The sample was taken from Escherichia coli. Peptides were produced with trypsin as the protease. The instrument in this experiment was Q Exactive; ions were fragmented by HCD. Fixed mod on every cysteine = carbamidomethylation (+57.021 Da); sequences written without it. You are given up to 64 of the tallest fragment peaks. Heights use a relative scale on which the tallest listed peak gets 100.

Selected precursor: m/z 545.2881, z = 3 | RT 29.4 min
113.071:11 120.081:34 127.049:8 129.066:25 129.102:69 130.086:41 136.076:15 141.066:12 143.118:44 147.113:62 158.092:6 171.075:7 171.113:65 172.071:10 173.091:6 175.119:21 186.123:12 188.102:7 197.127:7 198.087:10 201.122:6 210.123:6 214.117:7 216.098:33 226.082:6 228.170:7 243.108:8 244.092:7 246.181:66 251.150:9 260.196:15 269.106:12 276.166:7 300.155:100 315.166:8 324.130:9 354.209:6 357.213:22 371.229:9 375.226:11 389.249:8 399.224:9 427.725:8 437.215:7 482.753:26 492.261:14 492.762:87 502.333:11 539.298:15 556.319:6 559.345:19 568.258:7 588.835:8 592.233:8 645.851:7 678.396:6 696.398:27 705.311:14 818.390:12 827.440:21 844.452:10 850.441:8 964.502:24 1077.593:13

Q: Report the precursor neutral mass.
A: From (m/z − 1.00728) × 3 we get 1632.842 Da.

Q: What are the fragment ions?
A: 129.066 b2 | 129.102 y1-H2O | 130.086 y1-NH3 | 147.113 y1 | 226.082 b3-NH3 | 243.108 b3 | 260.196 y2 | 300.155 internal GEL | 315.166 internal TNV | 324.130 internal HGE | 437.215 internal HGEL | 482.753 y8^2 | 539.298 y9^2 | 559.345 y5 | 588.835 y10^2 | 645.851 y11^2 | 678.396 y6-H2O | 696.398 y6 | 827.440 y7 | 964.502 y8 | 1077.593 y9

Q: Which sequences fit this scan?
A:
1) AGNTNVIHMHGELLK (99%)

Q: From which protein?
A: NAD-dependent protein deacylase (cobB, Q8X8E0), residues 138 to 152.

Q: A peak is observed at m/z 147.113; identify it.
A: Identity of m/z 147.113: y1 - the last residue (K), charge 1+.